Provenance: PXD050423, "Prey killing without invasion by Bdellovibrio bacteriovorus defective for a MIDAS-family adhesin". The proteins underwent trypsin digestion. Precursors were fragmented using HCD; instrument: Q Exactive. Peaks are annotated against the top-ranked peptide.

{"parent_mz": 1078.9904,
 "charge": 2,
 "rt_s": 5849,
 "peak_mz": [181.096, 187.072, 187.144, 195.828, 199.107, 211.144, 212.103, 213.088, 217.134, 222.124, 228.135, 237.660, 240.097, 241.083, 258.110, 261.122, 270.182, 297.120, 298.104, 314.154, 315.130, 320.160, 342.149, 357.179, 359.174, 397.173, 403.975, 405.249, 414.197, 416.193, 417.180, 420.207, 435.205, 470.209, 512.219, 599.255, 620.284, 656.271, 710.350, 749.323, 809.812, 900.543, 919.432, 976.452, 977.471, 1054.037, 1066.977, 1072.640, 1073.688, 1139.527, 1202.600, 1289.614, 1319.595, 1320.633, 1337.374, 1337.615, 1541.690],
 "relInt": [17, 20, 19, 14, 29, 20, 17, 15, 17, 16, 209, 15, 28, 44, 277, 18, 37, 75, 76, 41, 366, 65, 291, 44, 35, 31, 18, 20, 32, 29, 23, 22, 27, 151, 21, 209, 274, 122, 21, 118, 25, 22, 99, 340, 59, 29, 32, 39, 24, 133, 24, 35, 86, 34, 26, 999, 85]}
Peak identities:
m/z 181.096: PT-H2O internal
m/z 187.072: EG internal
m/z 199.107: PT internal
m/z 228.135: VQ internal
m/z 240.097: QE-H2O internal
m/z 258.110: QE internal
m/z 297.120: QEG-H2O internal
m/z 315.130: QEG internal
m/z 357.179: VQE internal
m/z 359.174: b_3
m/z 414.197: VQEG internal
m/z 435.205: y_3
m/z 470.209: b_4-NH3
m/z 599.255: b_5-NH3
m/z 620.284: y_6
m/z 656.271: b_6-NH3
m/z 749.323: y_7
m/z 919.432: y_9
m/z 976.452: y_10
m/z 1139.527: y_11
m/z 1319.595: y_13-H2O
m/z 1337.615: y_13
m/z 1541.690: y_15
Peptide matches:
1. C(+57.02)VVQEGFPTYGGLEGGAMER (prob. 90%)
Modified residues: carbamidomethylation on C1 | Theoretical neutral mass: 2155.9667 Da | Intensity explained: 75% | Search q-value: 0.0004 | Neutral mass: 2155.966 Da | Order not shown by the fragments: C1-V3, Q4-E5, G6-F7, P8-T9, G12-L13, G15-A17, M18-R20